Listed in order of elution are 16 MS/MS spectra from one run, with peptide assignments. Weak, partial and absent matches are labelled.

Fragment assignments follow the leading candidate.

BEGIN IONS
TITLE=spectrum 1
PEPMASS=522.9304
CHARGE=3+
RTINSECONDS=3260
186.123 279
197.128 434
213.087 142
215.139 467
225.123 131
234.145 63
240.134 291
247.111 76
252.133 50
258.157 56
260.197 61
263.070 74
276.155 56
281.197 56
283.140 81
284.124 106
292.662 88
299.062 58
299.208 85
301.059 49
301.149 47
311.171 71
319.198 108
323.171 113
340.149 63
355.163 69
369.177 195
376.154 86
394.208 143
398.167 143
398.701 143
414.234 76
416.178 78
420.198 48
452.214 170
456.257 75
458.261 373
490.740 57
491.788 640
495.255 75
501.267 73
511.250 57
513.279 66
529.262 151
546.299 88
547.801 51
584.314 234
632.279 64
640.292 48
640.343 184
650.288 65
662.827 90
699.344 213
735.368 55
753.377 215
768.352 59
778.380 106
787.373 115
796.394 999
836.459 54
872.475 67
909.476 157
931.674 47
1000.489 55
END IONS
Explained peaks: a2 215.14, b2-H2O 225.12, internal PDA 284.12, y6++ 292.66, internal GKI 299.21, internal DGK 301.15, y3 319.20, b3-H2O 340.15, y8++ 398.70, internal DGKI 414.23, internal DDGK 416.18, y4 456.26, y5 513.28, y11++ 547.80, y6 584.31, b6-H2O 640.29, y13++ 662.83, y7 699.34, b7-H2O 753.38, y8-H2O 778.38, y8 796.39, y9 909.48
Proposed peptides: {"ELDDGKIPDAGHTAK": "firm, 99%"}
Chemical formula: C66H107N19O25
Monoisotopic mass: 1565.7686 Da
Order not shown by the fragments: E1-L2, G5-K6, T13-K15

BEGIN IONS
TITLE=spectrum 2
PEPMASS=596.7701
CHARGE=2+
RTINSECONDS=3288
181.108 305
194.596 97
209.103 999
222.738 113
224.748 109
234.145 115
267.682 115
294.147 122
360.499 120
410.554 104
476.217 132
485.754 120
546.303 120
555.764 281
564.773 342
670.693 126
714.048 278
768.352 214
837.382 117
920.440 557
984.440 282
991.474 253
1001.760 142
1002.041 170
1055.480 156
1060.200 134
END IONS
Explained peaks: a2 181.11, b2 209.10, y2 294.15, y4-CH4SO 476.22, precursor-CH4SO++ 564.77, b7 768.35, y8-CH4SO 920.44, y8 984.44, y9-CH4SO 991.47, y9 1055.48
Proposed peptides: {"HATETLDMM[Oxidation]K": "fair, 65%", "HATETLDM[Oxidation]MK": "speculative, 25%"}
Positional isomers that this scan does not fully resolve.

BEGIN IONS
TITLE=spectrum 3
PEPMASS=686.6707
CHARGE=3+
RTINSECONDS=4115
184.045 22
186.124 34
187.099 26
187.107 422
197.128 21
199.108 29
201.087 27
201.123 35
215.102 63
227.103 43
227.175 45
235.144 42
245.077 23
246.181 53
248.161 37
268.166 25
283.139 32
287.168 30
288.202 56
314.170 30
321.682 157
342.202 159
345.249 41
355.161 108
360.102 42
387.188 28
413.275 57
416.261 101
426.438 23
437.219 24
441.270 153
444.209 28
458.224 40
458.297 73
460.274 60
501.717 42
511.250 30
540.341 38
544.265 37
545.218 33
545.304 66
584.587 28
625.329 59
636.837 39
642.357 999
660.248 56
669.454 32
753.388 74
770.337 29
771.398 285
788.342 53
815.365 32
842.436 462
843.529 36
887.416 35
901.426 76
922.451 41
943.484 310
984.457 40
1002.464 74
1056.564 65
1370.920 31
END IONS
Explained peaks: internal GK 186.12, a2 187.11, internal EP-CO 199.11, internal AE 201.09, b2 215.10, internal EP 227.10, internal DE 245.08, y2 288.20, y5++ 321.68, internal PEQ 355.16, internal DED 360.10, y3 416.26, b8++ 444.21, b4 458.22, b9++ 501.72, y4 545.30, b6-H2O 625.33, y5 642.36, y6-H2O 753.39, y6 771.40, y7 842.44, b8 887.42, y16++ 922.45, y8 943.48, y9 1056.56
Proposed peptides: {"DVKDGKDEDLTAEPEQIR": "firm, 99%"}
Chemical formula: C85H140N24O35
Monoisotopic mass: 2056.9913 Da
Order not shown by the fragments: D1-V2, K3-D4, G5-E8, I17-R18

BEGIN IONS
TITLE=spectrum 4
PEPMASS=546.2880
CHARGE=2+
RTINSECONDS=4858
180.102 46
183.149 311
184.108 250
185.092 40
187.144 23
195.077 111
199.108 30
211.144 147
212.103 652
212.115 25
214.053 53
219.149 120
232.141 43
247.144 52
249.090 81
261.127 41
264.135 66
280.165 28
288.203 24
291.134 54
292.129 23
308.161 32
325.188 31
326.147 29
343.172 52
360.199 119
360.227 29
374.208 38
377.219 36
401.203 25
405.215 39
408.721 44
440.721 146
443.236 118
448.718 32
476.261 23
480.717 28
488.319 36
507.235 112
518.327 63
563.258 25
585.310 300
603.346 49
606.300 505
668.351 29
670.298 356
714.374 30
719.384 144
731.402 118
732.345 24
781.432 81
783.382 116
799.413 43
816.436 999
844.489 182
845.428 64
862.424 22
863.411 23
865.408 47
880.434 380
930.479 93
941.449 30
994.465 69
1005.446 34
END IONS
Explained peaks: a2 219.15, b2 247.14, y3-NH3 343.17, y3 360.20, b3 360.23, y5 585.31, y6-CH4SO 668.35, y6 732.35, y7-CH4SO 781.43, y7 845.43
Proposed peptides: {"FVLM[Oxidation]PQNAR": "good, 90%"}
Chemical formula: C48H78N14O13S
Monoisotopic mass: 1090.5594 Da
Order not shown by the fragments: F1-V2, P5-Q6, N7-R9
Probable second peptide in the scan: TM[Oxidation]LQDTVLR (2+), giving b2 249.09, y2 288.20, y4 488.32, y5 603.35, y6 731.40, y7 844.49

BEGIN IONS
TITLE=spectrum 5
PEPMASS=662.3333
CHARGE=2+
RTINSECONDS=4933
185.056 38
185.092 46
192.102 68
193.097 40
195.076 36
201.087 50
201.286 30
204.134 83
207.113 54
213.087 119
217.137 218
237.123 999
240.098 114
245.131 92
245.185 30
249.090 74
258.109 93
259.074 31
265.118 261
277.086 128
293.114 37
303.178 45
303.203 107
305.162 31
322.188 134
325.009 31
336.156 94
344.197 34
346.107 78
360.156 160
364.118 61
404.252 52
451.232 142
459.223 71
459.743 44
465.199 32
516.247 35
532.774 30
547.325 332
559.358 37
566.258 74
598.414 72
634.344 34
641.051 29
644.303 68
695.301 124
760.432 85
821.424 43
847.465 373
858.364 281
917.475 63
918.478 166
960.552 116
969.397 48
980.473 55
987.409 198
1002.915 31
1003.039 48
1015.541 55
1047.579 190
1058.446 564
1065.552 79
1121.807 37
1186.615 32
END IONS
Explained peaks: b2-CH4SO 213.09, a2 249.09, b2-H2O 259.07, b2 277.09, b3-H2O 346.11, b3 364.12, y5 559.36, y7 760.43, y8 847.47, y9 960.55, y10 1047.58
Proposed peptides: {"M[Oxidation]ESISSNLTAVR": "good, 90%"}
Chemical formula: C53H94N16O21S
Monoisotopic mass: 1322.6500 Da
Order not shown by the fragments: M1-E2, S6-N7, L8-R12
Probable second peptide in the scan: TYAEYEDEFR (2+), giving b2 265.12, y2 322.19, b3 336.16, y3 451.23, b4 465.20, y4 566.26, y5 695.30, y6 858.36, y7 987.41, y8 1058.45

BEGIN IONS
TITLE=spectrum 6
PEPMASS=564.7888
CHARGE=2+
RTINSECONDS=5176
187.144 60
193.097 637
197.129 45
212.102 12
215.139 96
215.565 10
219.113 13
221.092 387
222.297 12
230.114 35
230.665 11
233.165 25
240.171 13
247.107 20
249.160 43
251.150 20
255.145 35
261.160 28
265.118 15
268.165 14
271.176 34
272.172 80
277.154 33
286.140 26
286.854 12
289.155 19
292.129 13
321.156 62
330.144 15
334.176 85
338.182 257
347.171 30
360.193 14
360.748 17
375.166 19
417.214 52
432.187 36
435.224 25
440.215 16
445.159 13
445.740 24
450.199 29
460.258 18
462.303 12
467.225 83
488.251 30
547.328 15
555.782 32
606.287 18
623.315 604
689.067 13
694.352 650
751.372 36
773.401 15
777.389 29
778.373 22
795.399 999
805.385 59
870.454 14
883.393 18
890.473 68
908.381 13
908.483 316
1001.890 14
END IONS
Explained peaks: internal LT-CO 187.14, a2 193.10, internal LT-H2O 197.13, internal TAG-H2O 212.10, internal LT 215.14, b2 221.09, internal TAG 230.11, internal YL-CO 249.16, internal YL 277.15, internal GVE 286.14, y2-NH3 321.16, b3 334.18, y2 338.18, b4-H2O 417.21, b4 435.22, y8-H2O++ 445.74, y3-NH3 450.20, y3 467.23, b5-H2O 488.25, precursor-H2O++ 555.78, y5-NH3 606.29, y5 623.32, y6 694.35, y7-H2O 777.39, y7-NH3 778.37, y7 795.40, y8-H2O 890.47, y8 908.48
Proposed peptides: {"GYLTAGVEYR": "firm, 99%"}
Chemical formula: C51H77N13O16
Monoisotopic mass: 1127.5611 Da
Order not shown by the fragments: G1-Y2, G6-V7, Y9-R10

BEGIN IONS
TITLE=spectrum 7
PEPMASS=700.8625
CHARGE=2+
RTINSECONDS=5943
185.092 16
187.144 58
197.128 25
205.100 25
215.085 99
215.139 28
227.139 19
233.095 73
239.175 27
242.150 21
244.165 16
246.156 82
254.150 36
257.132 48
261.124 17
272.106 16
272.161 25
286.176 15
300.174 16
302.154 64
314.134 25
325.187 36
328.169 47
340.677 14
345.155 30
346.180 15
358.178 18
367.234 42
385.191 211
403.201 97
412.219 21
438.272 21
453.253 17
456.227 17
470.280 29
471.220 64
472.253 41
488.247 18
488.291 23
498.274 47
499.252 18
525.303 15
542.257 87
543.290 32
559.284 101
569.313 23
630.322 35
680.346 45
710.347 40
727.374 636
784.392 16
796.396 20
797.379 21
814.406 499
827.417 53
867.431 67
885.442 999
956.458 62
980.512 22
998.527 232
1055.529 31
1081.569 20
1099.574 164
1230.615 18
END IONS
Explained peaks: internal SP 185.09, internal TI-CO 187.14, internal TI-H2O 197.13, internal MT-CO 205.10, internal MT-H2O 215.09, internal TI 215.14, internal MT 233.10, y2 246.16, internal IAS-H2O 254.15, internal IAS 272.16, internal TIA 286.18, b3 302.15, internal PSE 314.13, internal LMT-H2O 328.17, internal LMT 346.18, b4-H2O 385.19, b4 403.20, b5-H2O 498.27, y5-NH3 542.26, y5 559.28, b6-H2O 569.31, y6 630.32, y7-NH3 710.35, y7 727.37, y8-H2O 796.40, y8-NH3 797.38, y8 814.41, y9-H2O 867.43, y9 885.44, y10-H2O 980.51, y10 998.53, y11-H2O 1081.57, y11 1099.57, y12 1230.62
Proposed peptides: {"GLMTIASPAPSEAR": "firm, 99%"}
Chemical formula: C59H101N17O20S
Monoisotopic mass: 1399.7129 Da
Order not shown by the fragments: G1-L2, P10-E12, A13-R14

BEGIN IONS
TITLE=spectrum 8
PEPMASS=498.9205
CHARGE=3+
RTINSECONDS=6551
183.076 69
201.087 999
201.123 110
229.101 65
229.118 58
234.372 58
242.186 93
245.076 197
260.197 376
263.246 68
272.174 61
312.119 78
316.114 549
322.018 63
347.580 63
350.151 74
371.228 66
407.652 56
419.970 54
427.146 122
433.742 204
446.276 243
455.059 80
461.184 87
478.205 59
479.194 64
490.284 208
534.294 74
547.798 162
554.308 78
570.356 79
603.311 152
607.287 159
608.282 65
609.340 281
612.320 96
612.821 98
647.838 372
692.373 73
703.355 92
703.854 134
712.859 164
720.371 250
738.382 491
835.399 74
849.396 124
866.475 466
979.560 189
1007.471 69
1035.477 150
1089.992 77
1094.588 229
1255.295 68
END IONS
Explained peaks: b2-H2O 183.08, b2 201.09, internal DL-CO 201.12, internal DL 229.12, y2-H2O 242.19, internal ED 245.08, y2 260.20, internal AED 316.11, internal YW 350.15, internal LKE 371.23, y6++ 433.74, y3 446.28, internal EYW-H2O 461.18, internal EYW 479.19, y7++ 490.28, internal LKEY 534.29, y8++ 547.80, y9-H2O++ 603.31, internal KEYW 607.29, y4 609.34, y9++ 612.32, y9++ M+1 612.82, y10++ 647.84, y11-H2O++ 703.36, y11-H2O++ M+1 703.85, y5-H2O 720.37, y5 738.38, y6 866.48, y7 979.56, y8 1094.59
Proposed peptides: {"AEAEDLKEYWLK": "firm, 99%"}
Chemical formula: C69H103N15O22
Monoisotopic mass: 1493.7402 Da
Order not shown by the fragments: A1-E2, L11-K12

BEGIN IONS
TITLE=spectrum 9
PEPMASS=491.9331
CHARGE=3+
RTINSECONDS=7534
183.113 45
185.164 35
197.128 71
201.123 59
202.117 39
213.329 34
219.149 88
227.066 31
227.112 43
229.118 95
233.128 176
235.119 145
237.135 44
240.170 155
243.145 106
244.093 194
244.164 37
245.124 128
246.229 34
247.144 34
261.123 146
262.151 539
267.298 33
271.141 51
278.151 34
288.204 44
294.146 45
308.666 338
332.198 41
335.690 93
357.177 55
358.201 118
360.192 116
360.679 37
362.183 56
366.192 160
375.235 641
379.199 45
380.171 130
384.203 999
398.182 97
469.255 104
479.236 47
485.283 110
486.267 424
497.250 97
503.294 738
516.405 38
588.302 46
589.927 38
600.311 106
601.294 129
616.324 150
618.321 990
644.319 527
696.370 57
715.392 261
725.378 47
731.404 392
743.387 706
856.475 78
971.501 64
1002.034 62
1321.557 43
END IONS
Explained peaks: internal LS-H2O 183.11, internal LS 201.12, a2 219.15, internal LD 229.12, internal PY-CO 233.13, internal HP 235.12, internal VH 237.14, y4-H2O++ 243.15, internal DQ 244.09, y2-NH3 245.12, b2 247.14, internal PY 261.12, y2 262.15, internal LDQ 357.18, internal PYV 360.19, b3-H2O 366.19, y3 375.24, b3 384.20, internal HPY 398.18, y4-H2O 485.28, internal VHPY 497.25, y4 503.29, internal PYVLD 588.30, y5-H2O 600.31, y5-NH3 601.29, a5 616.32, y5 618.32, b5 644.32, a6 715.39, b6-H2O 725.38, y6 731.40, b6 743.39, b7 856.48, b8 971.50
Proposed peptides: {"FVHPYVLDQLSR": "firm, 99%"}
Chemical formula: C69H104N18O18
Monoisotopic mass: 1472.7776 Da
Order not shown by the fragments: F1-V2, P4-Y5, S11-R12

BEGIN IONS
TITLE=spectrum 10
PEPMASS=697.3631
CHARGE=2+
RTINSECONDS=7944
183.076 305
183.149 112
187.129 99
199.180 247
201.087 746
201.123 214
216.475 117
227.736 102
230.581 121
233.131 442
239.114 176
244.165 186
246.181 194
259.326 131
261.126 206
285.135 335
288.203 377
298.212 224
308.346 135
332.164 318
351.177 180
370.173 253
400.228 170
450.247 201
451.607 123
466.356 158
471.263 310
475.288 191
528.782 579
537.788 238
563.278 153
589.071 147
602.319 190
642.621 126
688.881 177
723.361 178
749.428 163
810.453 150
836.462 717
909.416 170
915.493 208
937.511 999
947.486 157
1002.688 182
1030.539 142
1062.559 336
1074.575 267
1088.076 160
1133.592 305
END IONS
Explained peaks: a2 233.13, b2 261.13, y2 288.20, b3 332.16, y8 915.49, y9 1062.56, y10 1133.59
Proposed peptides: {"M[Oxidation]IAFVNADLDIR": "good, 90%"}
Chemical formula: C61H100N16O19S
Monoisotopic mass: 1392.7071 Da
Order not shown by the fragments: M1-I2, V5-D10, I11-R12

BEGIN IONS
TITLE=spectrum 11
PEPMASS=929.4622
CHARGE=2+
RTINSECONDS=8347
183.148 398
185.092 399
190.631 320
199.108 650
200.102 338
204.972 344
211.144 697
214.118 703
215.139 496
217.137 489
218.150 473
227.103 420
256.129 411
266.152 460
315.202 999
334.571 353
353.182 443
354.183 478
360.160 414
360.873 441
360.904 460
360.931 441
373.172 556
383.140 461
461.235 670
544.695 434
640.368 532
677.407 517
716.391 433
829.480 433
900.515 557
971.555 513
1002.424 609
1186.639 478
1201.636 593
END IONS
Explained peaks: a2 217.14, y2 218.15, b3 360.16, internal AETA 373.17, y4 461.24, y7 716.39, y8 829.48, y9 900.52, y10 971.56, y12 1201.64
Proposed peptides: {"MLDPEAETAAIAAIDQAK": "good, 90%"}
Chemical formula: C79H132N20O29S
Monoisotopic mass: 1856.9190 Da
Order not shown by the fragments: M1-D3, P4-A6, E7-T8, A12-I14, D15-Q16, A17-K18

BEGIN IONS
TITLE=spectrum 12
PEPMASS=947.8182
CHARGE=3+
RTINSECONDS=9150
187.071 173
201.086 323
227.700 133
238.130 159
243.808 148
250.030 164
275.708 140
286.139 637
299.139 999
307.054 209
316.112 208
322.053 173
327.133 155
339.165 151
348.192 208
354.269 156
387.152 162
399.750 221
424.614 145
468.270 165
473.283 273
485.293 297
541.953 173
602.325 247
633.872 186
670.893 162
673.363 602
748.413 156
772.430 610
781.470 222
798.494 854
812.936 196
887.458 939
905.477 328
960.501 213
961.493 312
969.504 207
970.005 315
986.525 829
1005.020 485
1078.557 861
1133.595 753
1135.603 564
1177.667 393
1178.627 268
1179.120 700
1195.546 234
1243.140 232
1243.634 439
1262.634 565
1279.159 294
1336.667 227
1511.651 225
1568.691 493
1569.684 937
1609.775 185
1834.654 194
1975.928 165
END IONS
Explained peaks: b3 286.14, internal DAE 316.11, b4-H2O 339.17, internal SLF 348.19, internal ADAE 387.15, y7++ 399.75, y4-NH3 468.27, y4 485.29, y14++ 748.41, y7-NH3 781.47, y7 798.49, y15++ 812.94, y17++ 905.48, y18-H2O++ 960.50, y18++ 969.50, y18++ M+1 970.01, y19++ 1005.02, y20++ 1078.56, y11-NH3 1177.67, y23++ 1243.14, y23++ M+1 1243.63
Proposed peptides: {"VADAESLFAQNAETEAPALDLSLPGRR": "good, 90%"}
Chemical formula: C122H197N35O43
Monoisotopic mass: 2840.4305 Da
Order not shown by the fragments: V1-D3, E5-L7, N11-A12, T14-D20, L21-L23, P24-R27

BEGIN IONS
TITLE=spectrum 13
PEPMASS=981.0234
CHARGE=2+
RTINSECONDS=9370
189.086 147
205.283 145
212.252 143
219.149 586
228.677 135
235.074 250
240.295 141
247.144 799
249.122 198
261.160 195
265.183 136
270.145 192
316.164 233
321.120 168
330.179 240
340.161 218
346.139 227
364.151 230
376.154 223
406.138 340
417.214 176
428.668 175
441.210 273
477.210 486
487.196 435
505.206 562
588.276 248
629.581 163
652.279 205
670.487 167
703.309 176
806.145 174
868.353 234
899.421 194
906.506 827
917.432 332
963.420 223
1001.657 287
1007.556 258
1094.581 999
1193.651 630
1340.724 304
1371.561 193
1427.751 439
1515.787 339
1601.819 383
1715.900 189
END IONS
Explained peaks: a2 219.15, b2 247.14, internal TPA 270.15, y8 906.51, y9 1007.56, y10 1094.58, y11 1193.65, y12 1340.72, y13 1427.75, y15 1601.82
Proposed peptides: {"VFLSSSFVSTPAVSLYTR": "good, 90%"}
Chemical formula: C91H141N21O27
Monoisotopic mass: 1960.0306 Da
Order not shown by the fragments: V1-F2, P11-R18

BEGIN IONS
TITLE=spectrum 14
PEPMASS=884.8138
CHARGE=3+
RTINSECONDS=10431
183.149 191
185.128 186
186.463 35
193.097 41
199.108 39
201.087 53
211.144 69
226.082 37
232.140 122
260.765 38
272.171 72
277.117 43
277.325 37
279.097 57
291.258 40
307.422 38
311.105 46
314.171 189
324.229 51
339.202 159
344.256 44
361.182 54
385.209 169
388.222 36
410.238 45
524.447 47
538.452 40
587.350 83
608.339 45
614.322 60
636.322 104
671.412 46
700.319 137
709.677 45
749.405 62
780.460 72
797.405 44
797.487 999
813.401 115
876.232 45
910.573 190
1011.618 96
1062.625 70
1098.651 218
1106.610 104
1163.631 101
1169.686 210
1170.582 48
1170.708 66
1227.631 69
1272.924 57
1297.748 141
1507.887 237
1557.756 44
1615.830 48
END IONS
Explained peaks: internal PI-CO 183.15, b2 185.13, internal PT 199.11, internal EA 201.09, internal PI 211.14, y2 232.14, b3 314.17, internal IPL 324.23, internal PIQ 339.20, y3 361.18, b4 385.21, internal PIQA 410.24, y5 587.35, internal PTPIQA 608.34, y7-NH3 780.46, y7 797.49, y8 910.57, y9 1011.62, y10 1098.65, y11 1169.69, y12 1297.75, y14 1507.89
Proposed peptides: {"ALEAVGYENPTPIQASTIPLLLEGR": "firm, 99%"}
Chemical formula: C119H194N30O38
Monoisotopic mass: 2651.4170 Da
Order not shown by the fragments: A1-L2, V5-T11, P12-I13, P19-L20, G24-R25

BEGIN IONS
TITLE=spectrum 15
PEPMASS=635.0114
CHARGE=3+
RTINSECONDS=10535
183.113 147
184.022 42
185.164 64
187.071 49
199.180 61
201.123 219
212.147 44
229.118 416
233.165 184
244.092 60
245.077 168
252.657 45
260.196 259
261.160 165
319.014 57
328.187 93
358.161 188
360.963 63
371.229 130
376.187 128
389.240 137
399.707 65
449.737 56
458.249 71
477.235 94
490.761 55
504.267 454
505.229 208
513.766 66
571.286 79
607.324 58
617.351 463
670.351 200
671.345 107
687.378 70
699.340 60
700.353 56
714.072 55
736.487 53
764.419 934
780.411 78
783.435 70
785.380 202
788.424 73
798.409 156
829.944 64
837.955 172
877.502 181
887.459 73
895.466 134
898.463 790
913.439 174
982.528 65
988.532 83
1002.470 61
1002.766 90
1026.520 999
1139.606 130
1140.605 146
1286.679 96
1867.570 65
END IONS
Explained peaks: internal DA 187.07, a2 201.12, b2 229.12, internal IF-CO 233.17, internal DQ 244.09, internal DE 245.08, y2 260.20, internal IF 261.16, b3 328.19, internal IDE 358.16, y3-H2O 371.23, internal FID 376.19, y3 389.24, b8++ 449.74, y4 504.27, internal FIDE 505.23, b9++ 513.77, y5 617.35, y6 764.42, b7 783.44, y13++ 788.42, y14++ 837.96, y7 877.50, y15++ 895.47, b8 898.46, y8-NH3 988.53, b9 1026.52, b10 1139.61, b10 M+1 1140.61, b11 1286.68
Proposed peptides: {"LDVLRDADQIFIDELK": "firm, 99%"}
Chemical formula: C85H139N21O28
Monoisotopic mass: 1902.0098 Da
Order not shown by the fragments: L4-A7, L15-K16

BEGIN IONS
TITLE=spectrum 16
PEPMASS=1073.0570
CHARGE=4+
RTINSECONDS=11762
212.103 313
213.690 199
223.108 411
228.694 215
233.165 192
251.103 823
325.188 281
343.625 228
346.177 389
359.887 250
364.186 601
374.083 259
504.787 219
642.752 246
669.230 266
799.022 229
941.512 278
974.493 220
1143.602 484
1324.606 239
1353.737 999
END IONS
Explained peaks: internal PN 212.10, a2 223.11, b2 251.10, internal IPN 325.19, b3-H2O 346.18, b3 364.19, y10 1143.60, y12 1353.74
Proposed peptides: {"SYLLFIPNILM[Oxidation]EILENKNPDSSM[Oxidation]QLPLAPVLDKDETR": "tentative, 60%", "something else": "tentative, 40%"}

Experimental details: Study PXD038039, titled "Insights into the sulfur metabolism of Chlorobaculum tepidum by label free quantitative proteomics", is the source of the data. Sample origin: Chlorobaculum tepidum TLS. Sample details: material: whole cell lysate; time: 40 hours post incubation. The sample was digested using trypsin. Fragmentation mode: HCD.